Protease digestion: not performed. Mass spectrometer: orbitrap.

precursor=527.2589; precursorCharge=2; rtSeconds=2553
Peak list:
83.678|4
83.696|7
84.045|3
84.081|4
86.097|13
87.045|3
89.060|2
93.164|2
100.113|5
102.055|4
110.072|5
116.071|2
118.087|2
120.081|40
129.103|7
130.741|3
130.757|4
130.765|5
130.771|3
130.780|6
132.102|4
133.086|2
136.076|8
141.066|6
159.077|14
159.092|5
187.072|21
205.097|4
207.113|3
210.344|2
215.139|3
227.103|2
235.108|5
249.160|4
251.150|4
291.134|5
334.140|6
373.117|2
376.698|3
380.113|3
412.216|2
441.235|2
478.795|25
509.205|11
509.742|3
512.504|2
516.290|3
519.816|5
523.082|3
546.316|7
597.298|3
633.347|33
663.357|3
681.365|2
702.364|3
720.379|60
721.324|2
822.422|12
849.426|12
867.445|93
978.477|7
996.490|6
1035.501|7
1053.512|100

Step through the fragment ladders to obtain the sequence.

Taking the precursor at m/z 527.2589 with its charge of 2+, we get a neutral mass of 1052.503 Da.

y series, C-terminal end first, starting from the mass of water plus a proton (19.018):
y1 205.097: +186.079 = W
y 546.316: +341.219 = unidentified residues
y 633.347: +87.031 = S
y 720.379: +87.032 = S
y 867.445: +147.066 = F
y 996.490: +129.045 = E
Delta mass, final y ion to intact peptide (MH+): 57.02 = G

b series | from N-terminus | start H+ (1.007):
b 187.072: +186.065 = a mass that would fit W, or A + D, or E + G
b 334.140: +147.068 = F
b 721.324: +387.184 = unidentified residues
b 849.426: +128.102 = K
Remainder from the last b ion to MH+ minus water: 186.07 = W

b 721.324 plus y 546.316 differs from the neutral mass plus two protons by 213.12 = a mass that would fit G + R, or N + V

These singly charged ions give only part of the sequence: GEFSS<213.12>KW.

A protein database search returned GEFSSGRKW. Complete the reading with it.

213.12 = GR (calculated 213.123)
Whole peptide: calculated 1052.504 Da, measured 1052.503.

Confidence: secure, 99%
Fragment ions: {"y1": 205.097, "y4": 546.316, "y5": 633.347, "y6": 720.379, "y7": 867.445, "y8": 996.490, "b2": 187.072, "b3": 334.140, "b7": 721.324, "b8": 849.426, "y6-H2O": 702.364, "y8-H2O": 978.477, "a2": 159.077, "precursor": 1053.512, "FS-CO internal": 207.113, "FS internal": 235.108, "Imm-E-H2O": 84.045, "Imm-K-NH3": 84.081, "Imm-E": 102.055, "Imm-F": 120.081, "Imm-W": 159.092}